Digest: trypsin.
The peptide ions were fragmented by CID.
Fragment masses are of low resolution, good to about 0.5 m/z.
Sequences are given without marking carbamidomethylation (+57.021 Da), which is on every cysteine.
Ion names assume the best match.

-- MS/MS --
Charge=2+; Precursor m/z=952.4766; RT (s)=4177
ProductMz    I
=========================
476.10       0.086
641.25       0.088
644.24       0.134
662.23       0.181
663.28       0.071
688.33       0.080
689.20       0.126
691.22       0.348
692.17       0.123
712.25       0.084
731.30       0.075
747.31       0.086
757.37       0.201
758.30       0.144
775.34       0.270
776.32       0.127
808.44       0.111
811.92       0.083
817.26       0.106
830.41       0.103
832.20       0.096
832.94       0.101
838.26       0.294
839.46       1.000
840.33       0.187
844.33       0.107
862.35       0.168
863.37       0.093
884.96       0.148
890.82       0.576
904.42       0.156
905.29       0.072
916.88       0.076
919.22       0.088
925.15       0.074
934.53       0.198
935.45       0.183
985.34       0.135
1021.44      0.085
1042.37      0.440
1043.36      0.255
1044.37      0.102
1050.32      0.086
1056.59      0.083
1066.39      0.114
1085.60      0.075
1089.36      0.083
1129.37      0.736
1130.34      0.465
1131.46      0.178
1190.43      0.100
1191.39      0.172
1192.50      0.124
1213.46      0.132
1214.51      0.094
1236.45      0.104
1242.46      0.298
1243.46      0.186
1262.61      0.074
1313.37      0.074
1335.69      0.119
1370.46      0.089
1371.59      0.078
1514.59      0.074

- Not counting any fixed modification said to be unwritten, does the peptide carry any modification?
  None.

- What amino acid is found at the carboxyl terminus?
  K, that is, lysine.

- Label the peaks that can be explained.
  839.46 y16++
1129.37 y10
1130.34 y10 13C
1042.37 y9
691.22 y6
1242.46 y11
838.26 y7
775.34 b8
1043.36 y9 13C
757.37 b8-H2O
1243.46 y11 13C
662.23 b7
862.35 b9
985.34 y8
644.24 b7-H2O
1213.46 b12
776.32 b8 13C
692.17 y6 13C
1066.39 b11
844.33 b9-H2O
1214.51 b12 13C
863.37 b9 13C
1370.46 y13
747.31 a8
476.10 y4
1371.59 y13 13C
1514.59 y15
663.28 b7 13C

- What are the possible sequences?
  IIYGSGAISGFFSQDDVK
Match probability: 99%

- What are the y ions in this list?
  y4, y6, y7, y8, y9, y10, y11, y13, y15 and y16.

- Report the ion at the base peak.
  m/z 839.46 is due to y16++, that is, the last 16 residues (YGSGAISGFFSQDDVK), charge 2+.